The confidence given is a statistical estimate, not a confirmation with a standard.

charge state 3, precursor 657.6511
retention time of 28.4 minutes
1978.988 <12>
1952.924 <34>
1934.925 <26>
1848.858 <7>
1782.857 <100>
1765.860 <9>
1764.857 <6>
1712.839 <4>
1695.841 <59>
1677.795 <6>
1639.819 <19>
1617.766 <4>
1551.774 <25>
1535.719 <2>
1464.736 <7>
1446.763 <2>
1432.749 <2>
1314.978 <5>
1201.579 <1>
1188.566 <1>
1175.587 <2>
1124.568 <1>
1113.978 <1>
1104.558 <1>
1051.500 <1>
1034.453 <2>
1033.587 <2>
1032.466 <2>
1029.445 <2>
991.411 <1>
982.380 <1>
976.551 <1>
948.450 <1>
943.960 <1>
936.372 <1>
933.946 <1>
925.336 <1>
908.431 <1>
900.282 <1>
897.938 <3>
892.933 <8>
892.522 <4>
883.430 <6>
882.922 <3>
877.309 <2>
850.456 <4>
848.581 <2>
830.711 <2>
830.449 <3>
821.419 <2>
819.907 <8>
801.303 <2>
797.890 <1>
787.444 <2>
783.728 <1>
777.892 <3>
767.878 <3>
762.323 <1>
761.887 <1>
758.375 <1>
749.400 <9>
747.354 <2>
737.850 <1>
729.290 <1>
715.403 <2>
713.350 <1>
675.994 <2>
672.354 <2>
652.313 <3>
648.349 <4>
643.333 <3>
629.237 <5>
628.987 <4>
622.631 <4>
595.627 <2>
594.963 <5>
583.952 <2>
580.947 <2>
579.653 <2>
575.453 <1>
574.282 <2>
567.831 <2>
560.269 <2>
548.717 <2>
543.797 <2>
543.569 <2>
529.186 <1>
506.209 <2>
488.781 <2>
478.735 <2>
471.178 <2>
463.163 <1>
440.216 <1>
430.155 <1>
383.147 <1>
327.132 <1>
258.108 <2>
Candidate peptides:
* STSGSSNTDTGKVTGTLETK - 0.99
Modifications: none | Chemical formula: C78H135N23O36 | Precursor mass error: -6.4 ppm | Intensity explained: 52% | Bonds covered: 11 of 19 | Protein: Non-selective voltage-gated ion channel VDAC2 (VDAC2, P45880) | Residues: 53-72 | Taxon: Homo sapiens | Order not fixed by the main ion series: S1-T2, N7-D9, K12-V13, G15-L17, E18-K20
Matched peaks:
258.11,b3-H2O+
488.78,y9++
567.83,y11++
648.35,y6+
749.40,y7+
767.88,y15-NH3++
797.89,b17++
819.91,y16++
830.45,y8-H2O+
882.92,y18-H2O++
883.43,y18-NH3++
933.95,y19-NH3++
976.55,y9+
1033.59,y10+
1446.76,y14-H2O+
1464.74,y14+
1551.77,y15+
1677.80,y17-H2O+
1695.84,y17+
1764.86,y18-H2O+
1765.86,y18-NH3+
1782.86,y18+

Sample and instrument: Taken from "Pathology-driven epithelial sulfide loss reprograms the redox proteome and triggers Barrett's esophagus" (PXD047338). The specimen is from Homo sapiens. The sample: material: esophageal biopsy. Enzymatic digestion was performed using trypsin. Measurements were performed with timsTOF Pro 2 as the instrument.